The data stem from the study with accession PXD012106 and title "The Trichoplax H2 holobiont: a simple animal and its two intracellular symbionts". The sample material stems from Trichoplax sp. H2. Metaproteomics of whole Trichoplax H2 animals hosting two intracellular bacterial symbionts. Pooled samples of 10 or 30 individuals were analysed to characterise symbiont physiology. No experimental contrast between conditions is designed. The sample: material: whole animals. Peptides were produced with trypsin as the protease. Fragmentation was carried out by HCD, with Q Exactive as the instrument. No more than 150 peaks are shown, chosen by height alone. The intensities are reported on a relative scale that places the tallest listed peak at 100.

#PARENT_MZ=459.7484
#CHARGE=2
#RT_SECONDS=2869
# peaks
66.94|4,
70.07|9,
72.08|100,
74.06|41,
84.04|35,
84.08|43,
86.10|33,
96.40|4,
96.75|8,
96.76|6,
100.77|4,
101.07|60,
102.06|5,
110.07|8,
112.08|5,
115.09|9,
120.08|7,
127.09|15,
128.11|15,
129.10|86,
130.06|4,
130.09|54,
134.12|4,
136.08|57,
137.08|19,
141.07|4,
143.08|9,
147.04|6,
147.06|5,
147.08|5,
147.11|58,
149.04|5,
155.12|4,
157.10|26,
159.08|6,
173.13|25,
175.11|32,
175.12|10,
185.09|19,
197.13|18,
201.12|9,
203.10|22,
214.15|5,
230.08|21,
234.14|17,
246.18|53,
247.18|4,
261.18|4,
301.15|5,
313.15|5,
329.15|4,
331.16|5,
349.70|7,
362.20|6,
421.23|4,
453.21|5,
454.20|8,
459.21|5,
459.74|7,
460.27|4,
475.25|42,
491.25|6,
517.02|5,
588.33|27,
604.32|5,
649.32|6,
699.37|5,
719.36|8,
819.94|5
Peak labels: y1 at 147.11, y2 at 246.18, y5 at 475.25, y6 at 588.33, b2 at 203.10, b3 at 331.16, y1-H2O at 129.10, y1-NH3 at 130.09, y7-NH3 at 699.37, y7-H2O++ at 349.70, b2-H2O at 185.09, b3-H2O at 313.15, a1 at 74.06, a2 at 175.11, GGDV internal at 329.15, immonium V at 72.08, immonium Q-NH3 at 84.04, immonium K-NH3 at 84.08, immonium L/I at 86.10, immonium Q at 101.07, y2 isotope at 247.18
Candidate: TTQIGGDVK - 99%
Modified residues: none
Mass error: +0.5 ppm
Bond coverage: 5 of 8
Measured neutral mass: 917.482 Da